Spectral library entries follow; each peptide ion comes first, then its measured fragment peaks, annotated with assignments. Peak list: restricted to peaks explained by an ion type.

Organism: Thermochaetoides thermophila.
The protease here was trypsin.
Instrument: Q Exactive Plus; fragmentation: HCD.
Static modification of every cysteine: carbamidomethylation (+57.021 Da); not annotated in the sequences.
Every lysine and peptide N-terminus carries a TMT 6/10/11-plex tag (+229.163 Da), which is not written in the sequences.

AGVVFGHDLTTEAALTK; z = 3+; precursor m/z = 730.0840
* 110.071,145 = Imm-H
* 230.169,136 = tag ion
* 376.274,256 = y1+
* 449.259,105 = b7++
* 457.296,97 = b3+
* 477.322,353 = y2+
* 506.773,999 = b8++
* 556.364,186 = b4+
* 563.315,269 = b9++
* 590.406,292 = y3+
* 604.833,268 = b10-H2O++
* 613.838,122 = b10++
* 655.358,97 = b11-H2O++
* 661.443,363 = y4+
* 703.433,146 = b5+
* 719.879,134 = b12-H2O++
* 732.482,288 = y5+
* 760.454,287 = b6+
* 764.403,141 = b13++
* 799.920,81 = b14++
* 861.522,209 = y6+
* 962.570,241 = y7+
* 1012.535,66 = b8+
* 1063.617,214 = y8+
* 1176.704,62 = y9+
* 1291.721,74 = y10+
Confidence in the match: 99%

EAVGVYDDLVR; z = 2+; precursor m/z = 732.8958
* 136.075,233 = Imm-Y
* 175.118,679 = y1+
* 230.170,836 = tag ion
* 257.160,118 = y2-NH3+
* 331.217,168 = a1+
* 359.211,424 = b1+
* 387.270,785 = y3+
* 394.122,137 = int(YDD)
* 430.248,458 = b2+
* 502.297,628 = y4+
* 529.317,363 = b3+
* 586.339,283 = b4+
* 657.409,127 = a5+
* 685.407,456 = b5+
* 723.893,341 = p-H2O++
* 780.386,116 = y6+
* 848.476,148 = b6+
* 936.473,389 = y8+
* 963.498,486 = b7+
* 1035.547,218 = y9+
* 1078.523,999 = b8+
* 1106.581,491 = y10+
* 1191.604,255 = b9+
* 1290.667,114 = b10+
Confidence in the match: 99%

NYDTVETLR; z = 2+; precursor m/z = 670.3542
* 158.092,118 = y1-NH3+
* 175.118,810 = y1+
* 230.170,999 = tag ion
* 271.176,134 = y2-NH3+
* 288.202,100 = y2+
* 344.213,269 = b1+
* 389.250,392 = y3+
* 622.302,698 = b3+
* 661.352,302 = p-H2O++
* 661.844,472 = p-NH3++
* 705.339,94 = b4-H2O+
* 718.408,883 = y6+
* 723.349,437 = b4+
* 822.416,440 = b5+
* 833.437,138 = y7+
* 951.460,658 = b6+
* 996.495,339 = y8+
* 1034.494,181 = b7-H2O+
* 1052.507,408 = b7+
Confidence in the match: 99%

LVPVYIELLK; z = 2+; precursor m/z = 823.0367
* 169.133,31 = int(VP-CO)
* 197.128,35 = int(VP)
* 230.169,250 = tag ion
* 315.258,145 = a1+
* 343.253,598 = b1+
* 360.191,54 = int(PVY)
* 376.274,221 = y1+
* 414.326,149 = a2+
* 442.321,818 = b2+
* 473.273,35 = int(PVYI)
* 489.358,142 = y2+
* 602.319,58 = int(PVYIE)
* 602.442,141 = y3+
* 610.445,26 = a4+
* 638.442,89 = b4+
* 715.400,58 = int(PVYIEL)
* 731.484,142 = y4+
* 801.505,105 = b5+
* 814.032,22 = p-H2O++
* 844.568,112 = y5+
* 914.589,57 = b6+
* 1007.632,165 = y6+
* 1043.629,99 = b7+
* 1106.699,44 = y7+
* 1156.717,80 = b8+
* 1203.751,999 = y8+
* 1269.799,45 = b9+
* 1302.820,142 = y9+
Confidence in the match: 99%

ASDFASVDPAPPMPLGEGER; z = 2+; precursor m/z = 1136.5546
* 175.118,47 = y1+
* 230.169,92 = tag ion
* 273.210,36 = a1+
* 301.206,46 = b1+
* 361.182,50 = y3+
* 388.237,28 = b2+
* 503.264,282 = b3+
* 547.247,21 = y5+
* 650.333,108 = b4+
* 693.369,31 = a5+
* 721.368,123 = b5+
* 740.356,30 = y7-NH3+
* 757.381,97 = y7+
* 780.403,41 = a6+
* 790.393,30 = b6-H2O+
* 808.403,136 = b6+
* 879.474,35 = a7+
* 889.462,48 = b7-H2O+
* 907.469,67 = b7+
* 985.474,54 = y9+
* 1004.485,49 = b8-H2O+
* 1022.496,812 = b8+
* 1065.502,70 = y10-NH3+
* 1082.526,265 = y10+
* 1127.552,42 = p-H2O++
* 1162.586,30 = a10+
* 1190.588,130 = b10+
* 1232.608,29 = y12-H2O+
* 1250.616,999 = y12+
* 1365.642,54 = y13+
* 1551.743,22 = y15+
* 1769.833,23 = y17+
Confidence in the match: 99%

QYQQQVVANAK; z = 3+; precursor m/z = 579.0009
* 136.075,101 = Imm-Y
* 230.169,296 = tag ion
* 257.123,180 = int(QQ)
* 358.228,246 = b1+
* 376.274,529 = y1+
* 447.311,403 = y2+
* 521.290,572 = b2+
* 544.328,121 = y3-NH3+
* 561.354,748 = y3+
* 615.364,139 = y4-NH3+
* 632.391,999 = y4+
* 649.349,829 = b3+
* 714.436,101 = y5-NH3+
* 731.460,807 = y5+
* 749.412,82 = a4+
* 777.407,546 = b4+
* 830.531,158 = y6+
* 877.470,89 = a5+
* 905.466,782 = b5+
* 1004.533,310 = b6+
Confidence in the match: 99%